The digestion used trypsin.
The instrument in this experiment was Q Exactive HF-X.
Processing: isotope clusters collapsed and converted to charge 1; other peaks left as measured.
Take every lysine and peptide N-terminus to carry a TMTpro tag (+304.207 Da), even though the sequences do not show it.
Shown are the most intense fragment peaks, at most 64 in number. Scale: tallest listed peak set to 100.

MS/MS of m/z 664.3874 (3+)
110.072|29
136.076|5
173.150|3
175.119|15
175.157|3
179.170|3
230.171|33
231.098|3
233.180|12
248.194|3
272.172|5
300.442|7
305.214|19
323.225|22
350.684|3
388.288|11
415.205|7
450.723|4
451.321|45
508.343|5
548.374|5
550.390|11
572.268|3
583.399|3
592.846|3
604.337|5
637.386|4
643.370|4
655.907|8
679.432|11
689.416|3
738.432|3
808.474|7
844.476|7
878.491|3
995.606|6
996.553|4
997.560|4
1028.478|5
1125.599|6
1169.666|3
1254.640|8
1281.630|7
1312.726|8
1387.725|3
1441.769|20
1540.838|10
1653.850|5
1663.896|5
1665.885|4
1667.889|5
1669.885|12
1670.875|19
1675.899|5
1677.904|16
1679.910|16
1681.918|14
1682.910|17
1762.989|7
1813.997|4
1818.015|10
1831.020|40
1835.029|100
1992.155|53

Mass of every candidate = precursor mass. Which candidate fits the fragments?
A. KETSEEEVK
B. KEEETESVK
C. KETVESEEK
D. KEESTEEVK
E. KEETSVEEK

KEESTEEVK, choice D.

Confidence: 0.99
Peaks accounted for: y1 451.321; b7 1441.769; cleaved tag 305.214; y3 679.432; y2 550.390; b8 1540.838; y8 1254.640; b6 1312.726; y4 808.474; y7 1125.599; b3 995.606; y6 isotope 997.560; y6 996.553